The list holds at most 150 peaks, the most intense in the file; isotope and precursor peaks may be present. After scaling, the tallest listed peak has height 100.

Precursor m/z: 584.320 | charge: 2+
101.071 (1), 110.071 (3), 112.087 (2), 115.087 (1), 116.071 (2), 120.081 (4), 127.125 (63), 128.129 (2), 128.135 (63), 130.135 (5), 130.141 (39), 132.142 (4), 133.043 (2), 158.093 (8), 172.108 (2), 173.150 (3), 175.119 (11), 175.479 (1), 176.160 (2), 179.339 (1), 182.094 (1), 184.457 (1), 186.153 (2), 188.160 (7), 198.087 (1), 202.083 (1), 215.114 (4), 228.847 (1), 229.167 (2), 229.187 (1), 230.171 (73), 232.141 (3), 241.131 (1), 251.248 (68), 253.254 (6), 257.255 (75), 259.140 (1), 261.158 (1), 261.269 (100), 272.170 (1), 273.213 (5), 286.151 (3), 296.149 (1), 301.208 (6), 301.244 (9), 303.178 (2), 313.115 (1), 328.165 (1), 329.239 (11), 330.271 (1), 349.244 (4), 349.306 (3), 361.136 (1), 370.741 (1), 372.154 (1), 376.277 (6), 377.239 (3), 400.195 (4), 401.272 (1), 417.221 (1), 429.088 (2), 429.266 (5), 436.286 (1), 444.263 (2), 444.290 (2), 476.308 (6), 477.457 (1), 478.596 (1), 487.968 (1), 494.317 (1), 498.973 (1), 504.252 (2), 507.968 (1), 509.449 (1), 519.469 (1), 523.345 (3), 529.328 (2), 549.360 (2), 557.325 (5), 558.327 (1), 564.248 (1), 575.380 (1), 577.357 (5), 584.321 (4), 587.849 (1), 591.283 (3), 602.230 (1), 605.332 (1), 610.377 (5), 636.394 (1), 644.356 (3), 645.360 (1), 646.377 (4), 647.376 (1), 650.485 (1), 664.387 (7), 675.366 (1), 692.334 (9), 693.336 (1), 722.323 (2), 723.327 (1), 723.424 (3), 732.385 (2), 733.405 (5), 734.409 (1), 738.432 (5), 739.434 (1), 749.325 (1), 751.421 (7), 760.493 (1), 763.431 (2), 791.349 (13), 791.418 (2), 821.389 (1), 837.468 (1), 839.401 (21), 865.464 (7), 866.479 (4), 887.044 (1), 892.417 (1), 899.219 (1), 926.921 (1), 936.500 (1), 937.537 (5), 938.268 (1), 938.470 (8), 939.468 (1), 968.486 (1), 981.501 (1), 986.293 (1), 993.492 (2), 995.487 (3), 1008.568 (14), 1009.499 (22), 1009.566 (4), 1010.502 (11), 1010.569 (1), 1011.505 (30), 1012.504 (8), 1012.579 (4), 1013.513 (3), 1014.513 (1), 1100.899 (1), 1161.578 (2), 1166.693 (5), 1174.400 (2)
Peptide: [TMT6plex]-VFTSSNAGR
Posterior probability: 0.99
Chemical formula: C47[13C]4H83N14[15N]O16
Calculated monoisotopic mass: 1166.6247 Da
Intensity explained: 42%
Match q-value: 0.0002
Precursor neutral mass: 1166.625 Da
Fragment assignments:
mz,ion
112.087,Imm-R-NH3
120.081,Imm-F
127.125,tag reporter
128.129,tag reporter
128.135,tag reporter
130.135,tag reporter
130.141,tag reporter
158.093,y1-NH3
175.119,y1
215.114,y2-NH3
230.171,cleaved tag
232.141,y2
286.151,y3-NH3
296.149,y6++
301.244,a1
303.178,y3
329.239,b1
400.195,y4-NH3
417.221,y4
476.308,b2
504.252,y5
549.360,a3
577.357,b3
584.321,precursor++
591.283,y6
636.394,a4
646.377,b4-H2O
647.376,b4-H2O 13C
664.387,b4
692.334,y7
693.336,y7 13C
723.424,a5
733.405,b5-H2O
734.409,b5-H2O 13C
751.421,b5
821.389,y8-H2O
837.468,a6
839.401,y8
865.464,b6
936.500,b7

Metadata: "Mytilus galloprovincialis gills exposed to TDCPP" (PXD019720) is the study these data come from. The sample is from Mytilus galloprovincialis. Recorded for this sample: run type: fraction series; material: gills; mixed conditions: control, solvent control (acetone) and TDCPP 10 µg/L at 7 and 28 days; extract: high pH reversed-phase peptide fraction; fraction: fraction 6. The enzyme used for digestion was trypsin. Note that the instrument was LTQ Orbitrap Elite.